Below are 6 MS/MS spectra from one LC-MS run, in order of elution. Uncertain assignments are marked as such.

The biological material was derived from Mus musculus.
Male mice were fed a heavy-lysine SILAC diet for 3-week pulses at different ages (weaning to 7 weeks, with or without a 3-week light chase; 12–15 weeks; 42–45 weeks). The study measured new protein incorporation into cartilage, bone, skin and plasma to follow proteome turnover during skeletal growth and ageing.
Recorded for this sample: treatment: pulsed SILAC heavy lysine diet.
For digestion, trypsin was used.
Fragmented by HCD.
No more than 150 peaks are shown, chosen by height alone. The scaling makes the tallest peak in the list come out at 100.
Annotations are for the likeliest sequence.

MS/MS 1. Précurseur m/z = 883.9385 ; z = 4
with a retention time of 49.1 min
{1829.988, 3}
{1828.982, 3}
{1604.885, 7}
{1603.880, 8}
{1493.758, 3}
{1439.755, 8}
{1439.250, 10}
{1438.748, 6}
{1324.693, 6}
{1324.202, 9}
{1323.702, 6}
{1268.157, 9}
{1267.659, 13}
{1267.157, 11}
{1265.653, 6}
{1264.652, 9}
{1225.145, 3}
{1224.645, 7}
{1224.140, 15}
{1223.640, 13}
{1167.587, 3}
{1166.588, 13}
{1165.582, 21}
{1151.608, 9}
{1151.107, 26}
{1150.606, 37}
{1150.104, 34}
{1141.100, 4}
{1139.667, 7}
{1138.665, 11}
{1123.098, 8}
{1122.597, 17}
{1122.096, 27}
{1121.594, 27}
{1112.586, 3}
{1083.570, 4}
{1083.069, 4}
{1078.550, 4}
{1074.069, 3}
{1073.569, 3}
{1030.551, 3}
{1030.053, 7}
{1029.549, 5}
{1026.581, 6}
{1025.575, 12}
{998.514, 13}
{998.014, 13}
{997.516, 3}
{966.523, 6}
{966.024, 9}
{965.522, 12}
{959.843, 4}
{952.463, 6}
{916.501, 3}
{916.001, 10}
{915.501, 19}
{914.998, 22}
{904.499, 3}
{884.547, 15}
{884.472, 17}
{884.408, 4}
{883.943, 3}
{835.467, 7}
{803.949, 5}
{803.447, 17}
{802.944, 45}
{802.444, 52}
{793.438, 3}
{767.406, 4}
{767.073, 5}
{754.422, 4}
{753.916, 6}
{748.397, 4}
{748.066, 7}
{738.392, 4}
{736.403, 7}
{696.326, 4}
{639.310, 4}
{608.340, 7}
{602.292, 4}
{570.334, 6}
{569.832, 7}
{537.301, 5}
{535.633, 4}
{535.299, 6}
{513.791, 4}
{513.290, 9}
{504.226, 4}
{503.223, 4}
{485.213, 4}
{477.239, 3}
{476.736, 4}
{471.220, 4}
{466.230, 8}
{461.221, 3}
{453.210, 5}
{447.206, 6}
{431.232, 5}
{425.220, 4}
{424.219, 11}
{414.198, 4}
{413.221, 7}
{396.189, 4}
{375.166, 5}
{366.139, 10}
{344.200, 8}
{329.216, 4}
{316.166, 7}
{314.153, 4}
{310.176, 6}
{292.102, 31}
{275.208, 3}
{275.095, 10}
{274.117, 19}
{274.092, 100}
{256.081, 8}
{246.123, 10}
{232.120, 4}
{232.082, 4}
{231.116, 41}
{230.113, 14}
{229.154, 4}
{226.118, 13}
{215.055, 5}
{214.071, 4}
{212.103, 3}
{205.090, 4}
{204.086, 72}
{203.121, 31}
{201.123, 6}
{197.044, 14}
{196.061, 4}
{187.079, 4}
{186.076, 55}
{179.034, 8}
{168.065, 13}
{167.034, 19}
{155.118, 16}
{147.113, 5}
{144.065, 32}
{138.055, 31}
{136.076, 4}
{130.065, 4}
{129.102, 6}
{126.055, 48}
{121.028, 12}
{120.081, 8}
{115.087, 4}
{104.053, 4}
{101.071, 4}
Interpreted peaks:
ion	m/z
ox NeuAc-H2O	274.092
ox HexNAc	204.086
ox HexNAc-H2O	186.076
y15++	802.444
y15++ isotope	802.944
b2	231.116
y23++ isotope	1150.606
y23++	1150.104
ox HexNAc fragment	144.065
a2	203.121
ox HexNAc fragment	138.055
ox NeuAc	292.102
y22++	1121.594
y22++ isotope	1122.096
y23++ 2nd isotope	1151.107
y17++	914.998
y17++ isotope	915.501
y15++ 2nd isotope	803.447
y22++ 2nd isotope	1122.597
y24++ isotope	1224.140
GAT internal	230.113
ox HexNAc-2H2O	168.065
y25++ isotope	1267.659
y24++	1223.640
PQ internal	226.118
y18++	965.522
y9	1025.575
TPQP internal	424.219
y10	1138.665
y25++	1267.157
ox NeuAc-H2O isotope	275.095
y17++ 2nd isotope	916.001
Y0++ isotope	1439.250
ox HexHexNAc	366.139
y25++ 2nd isotope	1268.157
y26++ isotope	1324.202
y23++ 3rd isotope	1151.608
y9++	513.290
y18++ isotope	966.024
PPGVD internal	466.230
y22++ 3rd isotope	1123.098
Y0++ 2nd isotope	1439.755
b3	344.200
y15	1603.880
imm F	120.081
b4-H2O	413.221
y10++	569.832
y24++ 2nd isotope	1224.645
y15 isotope	1604.885
y20++ isotope	1030.053
y22+++	748.066
y10 isotope	1139.667
y26++ 2nd isotope	1324.693
y26++	1323.702
y14++	753.916
y8+++	310.176
y15+++	535.299
LS internal	201.123
y18++ 2nd isotope	966.523
y9 isotope	1026.581
Y0++	1438.748
y10++ isotope	570.334
y1-H2O	129.102
y1	147.113
b4	431.232
y23+++	767.073
y20++	1029.549
y15++ 3rd isotope	803.949
y15+++ isotope	535.633
y14++ isotope	754.422
ox HexNAc isotope	205.090
y22+++ isotope	748.397
imm Q	101.071
imm M	104.053
y23+++ isotope	767.406
y9++ isotope	513.791
b2 isotope	232.120
PSGAT internal	414.198
y23-H2O++	1141.100
ox HexNAc-H2O isotope	187.079
TPQP internal isotope	425.220
y17++ 3rd isotope	916.501
y15-H2O++	793.438
y17 isotope	1829.988
y24++ 3rd isotope	1225.145
y22-H2O++	1112.586
y20++ 2nd isotope	1030.551
y17	1828.982
GAT-H2O internal	212.103
y2	275.208
Ranked matches:
#1 VMLSFGPSGATPQPPGVDLPSPSRPEKK with O-linked sugar of composition HexNAc1Hex1NeuAc1 (+656.228 Da) (unlocalised) (highly likely, 90%)
Observed mass: 3531.725 Da

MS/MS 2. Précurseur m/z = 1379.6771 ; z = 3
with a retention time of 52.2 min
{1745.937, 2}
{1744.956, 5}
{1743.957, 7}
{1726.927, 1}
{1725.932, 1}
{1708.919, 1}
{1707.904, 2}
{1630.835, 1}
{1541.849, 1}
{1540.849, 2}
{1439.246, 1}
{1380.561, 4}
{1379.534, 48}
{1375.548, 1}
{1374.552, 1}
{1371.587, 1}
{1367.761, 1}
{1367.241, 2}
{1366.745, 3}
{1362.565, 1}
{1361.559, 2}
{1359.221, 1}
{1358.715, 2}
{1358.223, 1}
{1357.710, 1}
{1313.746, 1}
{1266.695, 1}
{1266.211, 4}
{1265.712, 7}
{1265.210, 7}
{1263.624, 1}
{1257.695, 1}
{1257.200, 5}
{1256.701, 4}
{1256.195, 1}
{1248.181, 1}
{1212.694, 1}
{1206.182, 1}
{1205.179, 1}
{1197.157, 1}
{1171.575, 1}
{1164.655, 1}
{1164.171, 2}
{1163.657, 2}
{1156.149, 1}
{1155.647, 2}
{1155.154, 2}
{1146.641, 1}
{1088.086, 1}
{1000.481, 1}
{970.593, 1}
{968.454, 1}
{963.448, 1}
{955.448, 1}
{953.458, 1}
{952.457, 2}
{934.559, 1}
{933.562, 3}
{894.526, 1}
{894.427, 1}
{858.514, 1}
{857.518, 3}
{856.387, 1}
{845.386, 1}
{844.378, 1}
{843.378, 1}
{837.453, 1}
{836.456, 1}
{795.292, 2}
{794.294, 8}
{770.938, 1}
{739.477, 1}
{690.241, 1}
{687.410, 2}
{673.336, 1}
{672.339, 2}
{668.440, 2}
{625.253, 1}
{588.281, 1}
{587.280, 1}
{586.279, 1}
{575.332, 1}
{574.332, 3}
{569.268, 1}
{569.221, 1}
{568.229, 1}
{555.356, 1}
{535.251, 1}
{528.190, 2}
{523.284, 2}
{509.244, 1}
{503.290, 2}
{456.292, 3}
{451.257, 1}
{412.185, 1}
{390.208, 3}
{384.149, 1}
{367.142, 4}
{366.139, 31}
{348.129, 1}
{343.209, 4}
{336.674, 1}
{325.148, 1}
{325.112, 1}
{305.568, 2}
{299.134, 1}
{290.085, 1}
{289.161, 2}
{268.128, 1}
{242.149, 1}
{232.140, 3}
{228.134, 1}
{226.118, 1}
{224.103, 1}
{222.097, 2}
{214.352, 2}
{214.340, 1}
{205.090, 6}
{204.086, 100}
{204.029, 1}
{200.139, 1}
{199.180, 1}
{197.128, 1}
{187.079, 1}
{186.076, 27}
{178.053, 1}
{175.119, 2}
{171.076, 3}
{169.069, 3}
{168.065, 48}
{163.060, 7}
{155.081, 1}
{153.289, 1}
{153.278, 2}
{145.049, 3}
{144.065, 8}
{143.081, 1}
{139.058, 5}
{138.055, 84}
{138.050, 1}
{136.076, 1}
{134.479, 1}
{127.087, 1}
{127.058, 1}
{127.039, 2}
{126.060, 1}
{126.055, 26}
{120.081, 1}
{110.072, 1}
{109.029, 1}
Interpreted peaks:
ion	m/z
ox HexNAc	204.086
ox HexNAc fragment	138.055
ox HexNAc-2H2O	168.065
ox HexHexNAc	366.139
ox HexNAc-H2O	186.076
ox HexNAc fragment	144.065
Y1++ isotope	1265.712
Y1++	1265.210
ox HexNAc isotope	205.090
ox HexNAc fragment isotope	139.058
Y1++ 2nd isotope	1266.211
y3	343.209
ox HexHexNAc isotope	367.142
ox HexNAc-2H2O isotope	169.069
y4	456.292
y9	933.562
Y2++	1366.745
y1	175.119
Y2++ isotope	1367.241
b5-NH3	523.284
ox Hex2HexNAc	528.190
y6	668.440
IN internal	228.134
y9 isotope	934.559
LQ internal	242.149
ox HexNAc-H2O isotope	187.079
IN-CO internal	200.139
Ranked matches:
#1 QLINALQINNTAVGHALVLPAR with an N-glycan of about 1810 Da, composition not settled, taking the precursor as the M+1 isotope peak (highly likely, 90%)
Observed mass: 4136.009 Da

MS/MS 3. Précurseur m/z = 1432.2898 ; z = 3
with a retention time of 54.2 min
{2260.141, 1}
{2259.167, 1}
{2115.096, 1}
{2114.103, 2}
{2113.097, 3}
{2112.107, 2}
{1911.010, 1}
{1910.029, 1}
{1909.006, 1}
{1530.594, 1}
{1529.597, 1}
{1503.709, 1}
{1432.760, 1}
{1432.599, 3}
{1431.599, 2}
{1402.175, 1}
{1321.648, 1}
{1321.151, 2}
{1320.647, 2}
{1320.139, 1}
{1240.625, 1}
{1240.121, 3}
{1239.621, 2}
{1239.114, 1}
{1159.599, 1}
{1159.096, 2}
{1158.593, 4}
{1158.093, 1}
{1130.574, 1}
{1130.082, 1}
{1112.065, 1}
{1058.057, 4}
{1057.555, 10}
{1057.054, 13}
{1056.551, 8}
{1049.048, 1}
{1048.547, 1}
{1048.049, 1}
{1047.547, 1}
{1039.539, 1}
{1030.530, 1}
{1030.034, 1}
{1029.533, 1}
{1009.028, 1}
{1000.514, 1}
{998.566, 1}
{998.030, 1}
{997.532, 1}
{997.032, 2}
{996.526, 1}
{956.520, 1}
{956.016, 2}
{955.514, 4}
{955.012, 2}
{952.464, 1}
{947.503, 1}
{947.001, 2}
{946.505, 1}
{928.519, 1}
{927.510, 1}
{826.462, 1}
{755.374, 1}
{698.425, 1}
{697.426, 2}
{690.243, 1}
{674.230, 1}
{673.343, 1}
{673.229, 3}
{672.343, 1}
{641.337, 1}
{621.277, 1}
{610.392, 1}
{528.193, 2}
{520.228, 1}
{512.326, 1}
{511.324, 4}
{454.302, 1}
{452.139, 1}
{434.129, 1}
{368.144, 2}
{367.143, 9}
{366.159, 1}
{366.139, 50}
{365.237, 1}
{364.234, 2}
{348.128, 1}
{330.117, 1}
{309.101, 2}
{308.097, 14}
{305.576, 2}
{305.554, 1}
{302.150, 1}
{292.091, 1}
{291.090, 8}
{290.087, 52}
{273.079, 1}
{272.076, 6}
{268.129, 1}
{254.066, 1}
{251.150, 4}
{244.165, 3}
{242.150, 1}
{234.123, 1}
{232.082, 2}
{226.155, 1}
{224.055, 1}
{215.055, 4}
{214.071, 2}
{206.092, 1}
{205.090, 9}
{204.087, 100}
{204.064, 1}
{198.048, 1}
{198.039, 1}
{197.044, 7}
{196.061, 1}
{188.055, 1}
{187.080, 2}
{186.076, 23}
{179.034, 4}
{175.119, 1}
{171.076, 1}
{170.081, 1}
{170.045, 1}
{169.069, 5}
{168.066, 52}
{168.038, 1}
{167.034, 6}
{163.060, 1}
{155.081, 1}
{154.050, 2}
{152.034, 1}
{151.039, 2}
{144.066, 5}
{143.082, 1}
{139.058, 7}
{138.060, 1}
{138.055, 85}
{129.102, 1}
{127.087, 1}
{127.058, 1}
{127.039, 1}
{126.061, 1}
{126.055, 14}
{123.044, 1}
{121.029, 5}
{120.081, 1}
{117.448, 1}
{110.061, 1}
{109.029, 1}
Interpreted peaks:
ion	m/z
ox HexNAc	204.087
ox HexNAc fragment	138.055
ox HexNAc-2H2O	168.066
ox HexHexNAc	366.139
ox HexNAc-H2O	186.076
Y1++ isotope	1057.054
Y1++ 2nd isotope	1057.555
ox HexHexNAc isotope	367.143
ox HexNAc isotope	205.090
Y1++	1056.551
ox HexNAc fragment isotope	139.058
ox HexNAc fragment	144.066
ox HexNAc-2H2O isotope	169.069
Y1++ 3rd isotope	1058.057
b2	251.150
Y0++ isotope	955.514
y5	511.324
Y1 isotope	2113.097
y2	244.165
Y1 2nd isotope	2114.103
ox Hex2HexNAc	528.193
Y0++	955.012
b3	364.234
ox HexNAc-H2O isotope	187.080
Y0++ 2nd isotope	956.016
ox HexHexNAc 2nd isotope	368.144
Y1	2112.107
y7	697.426
Y2++	1158.093
Y0++ 3rd isotope	956.520
ox HexNAc 2nd isotope	206.092
y5 isotope	512.326
Y1 3rd isotope	2115.096
b3 isotope	365.237
GP internal	155.081
y7 isotope	698.425
y1-H2O	129.102
y2-H2O	226.155
GP-CO internal	127.087
Ranked matches:
#1 LHINYNNLTESVGPLPK with an N-glycan of about 2385 Da, composition not settled, taking the precursor as the M+1 isotope peak (highly likely, 90%)
Observed mass: 4293.848 Da

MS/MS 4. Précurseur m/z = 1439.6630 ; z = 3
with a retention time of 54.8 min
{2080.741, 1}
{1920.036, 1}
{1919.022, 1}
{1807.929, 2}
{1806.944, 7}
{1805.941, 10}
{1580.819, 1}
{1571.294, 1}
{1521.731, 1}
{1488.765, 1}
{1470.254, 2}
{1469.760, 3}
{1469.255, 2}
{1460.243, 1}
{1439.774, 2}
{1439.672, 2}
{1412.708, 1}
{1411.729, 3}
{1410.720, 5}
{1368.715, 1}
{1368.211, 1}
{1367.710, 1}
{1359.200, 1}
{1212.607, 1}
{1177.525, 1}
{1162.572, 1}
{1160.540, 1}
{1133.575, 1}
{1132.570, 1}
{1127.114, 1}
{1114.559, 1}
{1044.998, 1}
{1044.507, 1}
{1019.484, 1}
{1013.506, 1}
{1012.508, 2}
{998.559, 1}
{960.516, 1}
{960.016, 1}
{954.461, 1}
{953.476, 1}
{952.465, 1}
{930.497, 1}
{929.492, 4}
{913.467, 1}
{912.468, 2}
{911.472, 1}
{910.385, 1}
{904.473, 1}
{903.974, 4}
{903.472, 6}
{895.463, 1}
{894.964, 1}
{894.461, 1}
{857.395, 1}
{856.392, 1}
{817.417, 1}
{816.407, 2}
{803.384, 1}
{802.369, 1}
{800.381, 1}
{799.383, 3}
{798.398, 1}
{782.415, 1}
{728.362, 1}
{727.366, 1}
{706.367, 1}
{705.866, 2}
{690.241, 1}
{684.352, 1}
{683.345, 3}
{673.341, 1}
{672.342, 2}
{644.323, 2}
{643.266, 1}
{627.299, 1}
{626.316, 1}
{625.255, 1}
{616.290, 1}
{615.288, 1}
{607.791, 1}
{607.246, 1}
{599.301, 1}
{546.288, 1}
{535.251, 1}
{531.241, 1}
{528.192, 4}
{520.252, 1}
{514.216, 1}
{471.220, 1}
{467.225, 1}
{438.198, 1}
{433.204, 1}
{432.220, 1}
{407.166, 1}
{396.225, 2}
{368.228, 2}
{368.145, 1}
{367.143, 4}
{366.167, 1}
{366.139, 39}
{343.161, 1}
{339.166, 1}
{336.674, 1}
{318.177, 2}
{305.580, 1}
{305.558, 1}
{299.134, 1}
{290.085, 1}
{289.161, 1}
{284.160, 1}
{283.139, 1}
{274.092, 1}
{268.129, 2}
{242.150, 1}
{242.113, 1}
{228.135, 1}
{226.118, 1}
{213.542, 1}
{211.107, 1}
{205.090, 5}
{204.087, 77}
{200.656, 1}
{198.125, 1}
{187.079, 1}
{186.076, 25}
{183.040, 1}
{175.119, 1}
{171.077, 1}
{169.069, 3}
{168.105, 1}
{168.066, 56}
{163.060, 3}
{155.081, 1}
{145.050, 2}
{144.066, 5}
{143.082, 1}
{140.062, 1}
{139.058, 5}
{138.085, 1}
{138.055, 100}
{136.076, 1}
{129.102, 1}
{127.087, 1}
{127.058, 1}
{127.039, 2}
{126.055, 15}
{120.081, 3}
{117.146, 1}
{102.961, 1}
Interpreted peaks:
ion	m/z
ox HexNAc fragment	138.055
ox HexNAc	204.087
ox HexNAc-2H2O	168.066
ox HexHexNAc	366.139
ox HexNAc-H2O	186.076
y17	1805.941
y17 isotope	1806.944
y17++	903.472
y13	1410.720
ox HexNAc isotope	205.090
ox HexNAc fragment isotope	139.058
ox HexNAc fragment	144.066
b9	929.492
ox HexHexNAc isotope	367.143
y17++ isotope	903.974
ox Hex2HexNAc	528.192
Y1++ isotope	1469.760
ox HexNAc-2H2O isotope	169.069
y13 isotope	1411.729
b8-NH3	799.383
y6	683.345
b9-NH3	912.468
Y1++ 2nd isotope	1470.254
Y1++	1469.255
b8	816.407
y3	318.177
IPQG internal	396.225
b6	644.323
y9	1012.508
y13++	705.866
Y0++ isotope	1368.211
PQ internal	226.118
Y0++	1367.710
b5	531.241
y17++ 2nd isotope	904.473
b8-H2O	798.398
b9 isotope	930.497
y7	782.415
y4	433.204
PQG internal	283.139
b9-NH3 isotope	913.467
y1-H2O	129.102
b8-NH3 isotope	800.381
y13++ isotope	706.367
ox HexHexNAc 2nd isotope	368.145
y9 isotope	1013.506
Y0++ 2nd isotope	1368.715
ox HexNAc fragment 2nd isotope	140.062
b8 isotope	817.417
y6 isotope	684.352
ox HexNAc-H2O isotope	187.079
PQ-CO internal	198.125
NI internal	228.135
TEVH internal	467.225
Ranked matches:
#1 ISDTN(HexNAc3Hex6)ITAIPQGLPTSLTEVHLDGNK selected as M+1 (highly likely, 90%)
Explained intensity: 83%; Observed mass: 4315.967 Da (M+1 peak)

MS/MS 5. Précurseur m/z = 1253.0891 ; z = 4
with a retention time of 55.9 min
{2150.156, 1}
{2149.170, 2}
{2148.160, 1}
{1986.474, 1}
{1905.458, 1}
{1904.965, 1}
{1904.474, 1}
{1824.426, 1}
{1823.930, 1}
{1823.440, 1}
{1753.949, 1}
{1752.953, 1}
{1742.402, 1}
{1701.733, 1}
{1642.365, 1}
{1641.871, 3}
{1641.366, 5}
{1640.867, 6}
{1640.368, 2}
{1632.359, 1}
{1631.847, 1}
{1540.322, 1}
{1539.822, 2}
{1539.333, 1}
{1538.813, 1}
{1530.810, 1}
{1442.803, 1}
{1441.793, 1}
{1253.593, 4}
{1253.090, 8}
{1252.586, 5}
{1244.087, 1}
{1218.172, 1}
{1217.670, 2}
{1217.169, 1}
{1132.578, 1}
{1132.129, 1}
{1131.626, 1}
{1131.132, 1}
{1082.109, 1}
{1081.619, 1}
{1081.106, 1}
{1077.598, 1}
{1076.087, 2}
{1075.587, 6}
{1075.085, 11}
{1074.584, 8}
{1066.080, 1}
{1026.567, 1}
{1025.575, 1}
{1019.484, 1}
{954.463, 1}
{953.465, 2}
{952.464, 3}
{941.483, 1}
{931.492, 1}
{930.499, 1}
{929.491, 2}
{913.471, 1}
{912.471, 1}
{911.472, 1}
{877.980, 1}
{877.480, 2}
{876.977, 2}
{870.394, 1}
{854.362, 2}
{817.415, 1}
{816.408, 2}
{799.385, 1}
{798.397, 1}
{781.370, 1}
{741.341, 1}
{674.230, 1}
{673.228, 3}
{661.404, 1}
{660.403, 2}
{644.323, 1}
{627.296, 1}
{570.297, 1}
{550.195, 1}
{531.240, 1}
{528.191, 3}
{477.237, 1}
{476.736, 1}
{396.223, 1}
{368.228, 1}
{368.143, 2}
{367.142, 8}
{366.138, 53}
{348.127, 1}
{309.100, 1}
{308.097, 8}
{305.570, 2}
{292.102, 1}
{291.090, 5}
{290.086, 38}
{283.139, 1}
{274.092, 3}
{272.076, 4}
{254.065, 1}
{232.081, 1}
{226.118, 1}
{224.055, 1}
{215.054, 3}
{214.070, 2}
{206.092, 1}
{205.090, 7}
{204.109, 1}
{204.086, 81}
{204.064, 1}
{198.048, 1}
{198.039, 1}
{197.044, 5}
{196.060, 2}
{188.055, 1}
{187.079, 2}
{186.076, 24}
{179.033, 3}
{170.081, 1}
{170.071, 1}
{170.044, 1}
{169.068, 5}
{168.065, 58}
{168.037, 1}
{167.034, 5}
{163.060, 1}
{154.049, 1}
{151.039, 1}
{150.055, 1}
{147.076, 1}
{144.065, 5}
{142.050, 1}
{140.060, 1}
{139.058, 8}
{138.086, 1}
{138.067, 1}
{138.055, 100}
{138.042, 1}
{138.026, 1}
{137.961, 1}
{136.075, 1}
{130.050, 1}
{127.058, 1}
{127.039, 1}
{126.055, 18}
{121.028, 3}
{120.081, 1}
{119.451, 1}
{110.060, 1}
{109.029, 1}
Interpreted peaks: none made
Ranked matches: no reliable match
Observed mass: 5008.327 Da

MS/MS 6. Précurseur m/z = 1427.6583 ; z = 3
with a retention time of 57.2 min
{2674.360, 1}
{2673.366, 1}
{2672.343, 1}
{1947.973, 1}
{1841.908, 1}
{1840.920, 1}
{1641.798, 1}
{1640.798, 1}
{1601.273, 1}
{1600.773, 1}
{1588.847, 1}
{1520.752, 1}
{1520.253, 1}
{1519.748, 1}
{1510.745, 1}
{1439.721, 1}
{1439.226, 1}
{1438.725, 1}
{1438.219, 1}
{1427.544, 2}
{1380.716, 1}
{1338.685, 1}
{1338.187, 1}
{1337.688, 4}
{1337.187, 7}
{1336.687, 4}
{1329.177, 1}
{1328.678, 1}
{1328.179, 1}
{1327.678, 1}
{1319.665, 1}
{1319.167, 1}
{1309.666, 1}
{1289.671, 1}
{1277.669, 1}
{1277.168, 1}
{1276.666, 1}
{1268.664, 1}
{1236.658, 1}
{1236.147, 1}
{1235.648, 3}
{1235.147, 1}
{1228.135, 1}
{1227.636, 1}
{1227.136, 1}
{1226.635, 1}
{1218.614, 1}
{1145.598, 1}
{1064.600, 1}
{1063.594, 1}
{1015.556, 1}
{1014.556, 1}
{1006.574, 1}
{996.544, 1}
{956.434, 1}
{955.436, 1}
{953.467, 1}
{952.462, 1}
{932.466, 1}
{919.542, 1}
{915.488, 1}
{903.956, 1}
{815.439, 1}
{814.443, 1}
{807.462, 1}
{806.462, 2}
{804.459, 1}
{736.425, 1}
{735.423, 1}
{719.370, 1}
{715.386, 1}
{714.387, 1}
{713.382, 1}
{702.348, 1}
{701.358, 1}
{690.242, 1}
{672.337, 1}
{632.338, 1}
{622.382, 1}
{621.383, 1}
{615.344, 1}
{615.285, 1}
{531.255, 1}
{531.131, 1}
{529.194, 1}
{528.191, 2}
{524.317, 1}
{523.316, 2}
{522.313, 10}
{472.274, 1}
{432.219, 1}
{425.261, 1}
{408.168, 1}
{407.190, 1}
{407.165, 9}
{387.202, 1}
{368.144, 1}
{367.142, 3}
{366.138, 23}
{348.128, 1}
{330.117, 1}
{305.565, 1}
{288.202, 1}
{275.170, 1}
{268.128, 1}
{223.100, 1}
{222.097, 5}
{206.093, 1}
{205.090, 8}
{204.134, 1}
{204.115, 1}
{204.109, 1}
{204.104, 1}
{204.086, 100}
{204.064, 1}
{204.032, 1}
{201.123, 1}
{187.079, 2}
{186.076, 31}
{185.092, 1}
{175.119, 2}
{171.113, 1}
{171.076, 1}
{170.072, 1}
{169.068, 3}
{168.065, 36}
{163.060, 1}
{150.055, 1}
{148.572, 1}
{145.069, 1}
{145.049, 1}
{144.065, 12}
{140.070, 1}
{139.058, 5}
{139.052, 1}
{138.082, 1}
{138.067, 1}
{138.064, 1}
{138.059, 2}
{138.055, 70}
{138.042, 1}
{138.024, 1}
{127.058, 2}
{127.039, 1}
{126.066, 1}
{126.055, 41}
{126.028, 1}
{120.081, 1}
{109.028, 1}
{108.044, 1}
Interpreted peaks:
ion	m/z
ox HexNAc	204.086
ox HexNAc fragment	138.055
ox HexNAc-2H2O	168.065
ox HexNAc-H2O	186.076
ox HexHexNAc	366.138
ox HexNAc fragment	144.065
y4	522.313
Y1++ isotope	1337.187
Y1++ 2nd isotope	1337.688
Y1++	1336.687
ox HexHexNAc isotope	367.142
Y0++ isotope	1235.648
ox HexNAc-2H2O isotope	169.068
y4 isotope	523.316
ox HexNAc-H2O isotope	187.079
y7	806.462
y1	175.119
ox Hex2HexNAc	528.191
Y0++ 2nd isotope	1236.147
Y0++	1235.147
Y1++ 3rd isotope	1338.187
y6	735.423
y5	621.383
ox HexNAc fragment isotope	145.069
y7 isotope	807.462
Y0++ 3rd isotope	1236.658
y5 isotope	622.382
ox HexHexNAc 2nd isotope	368.144
y6 isotope	736.425
LS internal	201.123
GL internal	171.113
y4 2nd isotope	524.317
ox Hex2HexNAc isotope	529.194
ox HexNAc-2H2O 2nd isotope	170.072
Ranked matches:
#1 LGLSFNSITVMENGSLANVPHLR plus an N-glycan near 1810 Da; its composition is open, taking the precursor as the M+2 isotope peak (highly likely, 90%)
Observed mass: 4279.953 Da